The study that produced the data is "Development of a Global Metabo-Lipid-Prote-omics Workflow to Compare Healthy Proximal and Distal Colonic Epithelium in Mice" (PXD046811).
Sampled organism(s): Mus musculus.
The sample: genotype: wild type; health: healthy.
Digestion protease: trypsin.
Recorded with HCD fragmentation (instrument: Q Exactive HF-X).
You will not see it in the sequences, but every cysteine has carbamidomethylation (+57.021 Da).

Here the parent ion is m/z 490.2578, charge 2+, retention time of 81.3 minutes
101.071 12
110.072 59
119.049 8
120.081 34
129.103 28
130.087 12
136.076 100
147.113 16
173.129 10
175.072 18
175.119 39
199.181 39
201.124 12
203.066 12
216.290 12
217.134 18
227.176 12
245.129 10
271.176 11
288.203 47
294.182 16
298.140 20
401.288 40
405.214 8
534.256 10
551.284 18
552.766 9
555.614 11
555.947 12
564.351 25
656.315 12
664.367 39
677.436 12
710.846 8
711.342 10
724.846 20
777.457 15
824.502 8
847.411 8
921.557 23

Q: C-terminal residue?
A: It is lysine (K).

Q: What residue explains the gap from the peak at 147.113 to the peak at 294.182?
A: The gap equals 147.069 and corresponds to phenylalanine (F), which has a residue mass of 147.068.

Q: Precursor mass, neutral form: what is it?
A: M = (m/z − 1.00728) × 2 = 978.501 Da.

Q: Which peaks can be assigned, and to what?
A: y1 at 147.113, y2 at 294.182, y4 at 551.284, y5 at 664.367, y6 at 777.457, b2 at 203.066, y1-H2O at 129.103, y1-NH3 at 130.087, y3-H2O at 405.214, y4-NH3 at 534.256, b3-H2O at 298.140, a2 at 175.072, Q immonium at 101.071, F immonium at 120.081

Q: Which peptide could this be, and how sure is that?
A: DSLLQEFK
P(correct): 99%

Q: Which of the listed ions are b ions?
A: b2.

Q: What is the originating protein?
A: Protein AMBP (Ambp, Q07456), residues 158 to 165.

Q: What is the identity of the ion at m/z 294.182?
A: m/z 294.182 = y2; the last 2 residues (FK), charge 1+.

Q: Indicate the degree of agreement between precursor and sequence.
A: The deviation from the calculated m/z of 490.2584 is -1.2 ppm.